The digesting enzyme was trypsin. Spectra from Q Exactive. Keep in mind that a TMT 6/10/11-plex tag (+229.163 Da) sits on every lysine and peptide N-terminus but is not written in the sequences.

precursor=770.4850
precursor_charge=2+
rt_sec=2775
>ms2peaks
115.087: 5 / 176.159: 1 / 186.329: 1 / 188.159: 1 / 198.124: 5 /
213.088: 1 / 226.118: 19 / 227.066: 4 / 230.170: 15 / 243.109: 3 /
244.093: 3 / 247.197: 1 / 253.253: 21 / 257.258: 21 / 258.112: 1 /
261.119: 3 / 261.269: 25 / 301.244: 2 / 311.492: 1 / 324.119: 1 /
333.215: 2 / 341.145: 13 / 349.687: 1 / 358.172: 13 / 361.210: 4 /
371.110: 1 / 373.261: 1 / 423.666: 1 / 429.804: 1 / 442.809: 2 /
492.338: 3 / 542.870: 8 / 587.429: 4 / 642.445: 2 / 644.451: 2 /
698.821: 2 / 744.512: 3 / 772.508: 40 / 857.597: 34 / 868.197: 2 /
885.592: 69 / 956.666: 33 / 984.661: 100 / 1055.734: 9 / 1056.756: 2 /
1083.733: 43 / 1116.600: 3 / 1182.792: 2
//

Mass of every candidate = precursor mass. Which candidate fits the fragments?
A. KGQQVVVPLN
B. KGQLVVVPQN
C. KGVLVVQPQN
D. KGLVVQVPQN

The answer is KGQLVVVPQN, option B. Match counts for b and y ions: 3 for A, 9 for B, 5 for C and 6 for D.

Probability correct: 0.99
Fragment assignments:
  984.661 b5
  885.592 b4
  1083.733 b6
  772.508 b3
  857.597 a4
  956.666 a5
  226.118 internal-PQ
  230.170 whole tag
  358.172 y3
  341.145 y3-17
  1055.734 a6
  198.124 internal-PQ-28
  587.429 b1
  744.512 a3
  261.119 y2
  244.093 y2-17
  243.109 y2-18
  1182.792 b7
  644.451 b2